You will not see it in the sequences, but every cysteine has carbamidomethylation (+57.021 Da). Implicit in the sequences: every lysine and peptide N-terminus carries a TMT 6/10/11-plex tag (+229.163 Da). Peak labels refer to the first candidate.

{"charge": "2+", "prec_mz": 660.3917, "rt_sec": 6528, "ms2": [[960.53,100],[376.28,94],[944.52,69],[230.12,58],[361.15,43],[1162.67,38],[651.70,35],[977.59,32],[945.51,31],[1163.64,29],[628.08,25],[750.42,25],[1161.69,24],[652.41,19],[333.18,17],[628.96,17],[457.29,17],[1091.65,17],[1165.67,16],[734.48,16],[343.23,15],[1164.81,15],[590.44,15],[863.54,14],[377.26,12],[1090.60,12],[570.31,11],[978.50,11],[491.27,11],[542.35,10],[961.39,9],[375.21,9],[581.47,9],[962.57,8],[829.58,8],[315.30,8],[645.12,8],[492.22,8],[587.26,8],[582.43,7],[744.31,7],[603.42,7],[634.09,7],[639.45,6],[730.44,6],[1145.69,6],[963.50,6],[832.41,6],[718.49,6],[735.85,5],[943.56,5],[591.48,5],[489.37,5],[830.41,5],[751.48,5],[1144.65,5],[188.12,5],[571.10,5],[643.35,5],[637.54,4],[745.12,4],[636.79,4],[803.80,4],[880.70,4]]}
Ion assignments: [(376.28, "y1"), (491.27, "y2"), (590.44, "y3"), (750.42, "y4"), (863.54, "y5"), (977.59, "y6"), (489.37, "y6^2+"), (343.23, "b1"), (457.29, "b2"), (570.31, "b3"), (730.44, "b4"), (829.58, "b5"), (944.52, "b6"), (960.53, "y6-NH3"), (315.30, "a1"), (542.35, "a3"), (651.70, "precursor-H2O^2+"), (377.26, "y1 isotope"), (591.48, "y3 isotope"), (751.48, "y4 isotope"), (830.41, "b5 isotope"), (945.51, "b6 isotope"), (961.39, "y6-NH3 isotope"), (978.50, "y6 isotope")]
Proposed sequence: LNLCVDK
Conf.: 99%
Lower-ranked matches: n/a
Molecular formula: C52[13C]8H104N12[15N]2O16S
Monoisotopic mass: 1318.7685 Da
Share of listed intensity explained: 52%
Backbone bonds with an ion: 6 of 6
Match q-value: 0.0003
Taxon: Homo sapiens
Neutral mass: 1318.769 Da
Order not shown by the fragments: none

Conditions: This sample is of Homo sapiens origin. The proteins underwent trypsin digestion. The fragmentation method was CID, and the measurements were made on Orbitrap Fusion. Expect fragment mass errors of up to 0.5 m/z.